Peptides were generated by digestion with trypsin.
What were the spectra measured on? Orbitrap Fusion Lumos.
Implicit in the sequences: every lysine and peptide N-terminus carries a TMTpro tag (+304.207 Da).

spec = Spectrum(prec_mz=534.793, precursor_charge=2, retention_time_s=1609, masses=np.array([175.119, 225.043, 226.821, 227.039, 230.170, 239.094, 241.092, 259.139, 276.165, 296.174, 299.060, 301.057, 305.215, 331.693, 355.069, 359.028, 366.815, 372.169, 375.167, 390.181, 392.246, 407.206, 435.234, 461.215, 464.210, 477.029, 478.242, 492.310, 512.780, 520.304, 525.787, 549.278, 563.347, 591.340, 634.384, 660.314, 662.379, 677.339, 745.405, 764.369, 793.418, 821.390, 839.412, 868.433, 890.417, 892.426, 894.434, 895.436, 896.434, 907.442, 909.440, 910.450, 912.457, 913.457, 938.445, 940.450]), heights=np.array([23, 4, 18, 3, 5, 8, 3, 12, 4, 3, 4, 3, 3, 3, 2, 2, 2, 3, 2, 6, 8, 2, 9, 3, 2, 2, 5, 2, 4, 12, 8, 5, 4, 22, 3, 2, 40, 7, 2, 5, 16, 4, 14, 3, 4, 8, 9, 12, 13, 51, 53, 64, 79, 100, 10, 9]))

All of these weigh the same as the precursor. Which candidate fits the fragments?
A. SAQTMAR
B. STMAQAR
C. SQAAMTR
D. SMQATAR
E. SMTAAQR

C - SQAAMTR.

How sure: 0.99
Annotation:
| m/z | ion |
|---|---|
| 662.379 | b4 |
| 175.119 | y1 |
| 591.340 | b3 |
| 793.418 | b5 |
| 259.139 | y2-NH3 |
| 520.304 | b2 |
| 525.787 | precursor-H2O++ |
| 392.246 | b1 |
| 677.339 | y6 |
| 390.181 | y3-NH3 |
| 478.242 | y4 |
| 549.278 | y5 |
| 276.165 | y2 |
| 563.347 | a3 |
| 634.384 | a4 |
| 305.215 | whole tag |
| 461.215 | y4-NH3 |
| 407.206 | y3 |
| 375.167 | internal-AAMT |
| 660.314 | y6-NH3 |
| 492.310 | a2 |